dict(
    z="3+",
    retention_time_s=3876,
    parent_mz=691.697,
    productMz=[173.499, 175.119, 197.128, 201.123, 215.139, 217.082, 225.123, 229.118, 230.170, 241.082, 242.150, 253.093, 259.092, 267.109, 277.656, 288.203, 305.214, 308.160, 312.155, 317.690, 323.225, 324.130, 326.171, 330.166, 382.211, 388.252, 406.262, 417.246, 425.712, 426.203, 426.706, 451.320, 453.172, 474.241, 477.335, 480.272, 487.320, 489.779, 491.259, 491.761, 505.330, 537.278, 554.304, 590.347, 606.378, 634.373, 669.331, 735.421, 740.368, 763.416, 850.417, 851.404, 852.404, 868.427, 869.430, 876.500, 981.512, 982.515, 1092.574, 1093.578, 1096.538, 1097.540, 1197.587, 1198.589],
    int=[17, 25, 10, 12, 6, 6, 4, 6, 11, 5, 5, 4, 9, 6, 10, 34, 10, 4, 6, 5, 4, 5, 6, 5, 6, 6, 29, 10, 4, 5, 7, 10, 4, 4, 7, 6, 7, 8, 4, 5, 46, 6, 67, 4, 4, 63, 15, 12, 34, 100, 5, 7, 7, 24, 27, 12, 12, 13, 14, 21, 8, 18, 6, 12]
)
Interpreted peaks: y(1) +R (175.119), y(2) +L (288.203), y(3) +E (417.246), y(4) +H (554.304), y(4)^2 (277.656), y(5) +D (669.331), y(6) +A (740.368), y(7) +Q (868.427), y(8) +L (981.512), y(8)^2 (491.259), y(9) +D (1096.538), y(10) +T (1197.587), b(1) +[+304.2071]-T (406.262), b(2) +V (505.330), b(3) +E (634.373), b(4) +E (763.416), b(5) +L (876.500), b(7) +TD (1092.574), y(4)-NH3 (537.278), y(7)-H2O (850.417), y(7)-NH3 (851.404), y(7)-H2O^2 (425.712), y(7)-NH3^2 (426.203), b(2)-H2O (487.320), a(2) (477.335), a(3) (606.378), a(4) (735.421), int LT-H2O (197.128), int VE-CO (201.123), int LT (215.139), int TD (217.082), int VE (229.118), int EE-H2O (241.082), int LQ (242.150), int DH (253.093), int EE (259.092), int HE (267.109), int LTD-H2O (312.155), int ADH (324.130), int LTD (330.166), int ADHE (453.172), whole tag (305.214), y(8)^2 iso1 (491.761), y(7)-NH3 iso1 (852.404), y(8) iso1 (982.515)
Peptide matches:
* [+304.2071]-TVEELTDLQADHELR (99%)
PTMs: a TMTpro tag on the N-terminus
Chemical formula: C82[13C]7H146N22[15N]2O32
Cleavages seen: 14 of 14
Measured neutral mass: 2072.069 Da
Residues whose order the peaks leave open: none

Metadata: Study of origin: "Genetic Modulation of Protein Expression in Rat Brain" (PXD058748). The sample comes from Rattus norvegicus. Sample conditions: material: whole brain. Protein cleavage by trypsin. Instrument: Orbitrap Fusion; fragmentation: HCD.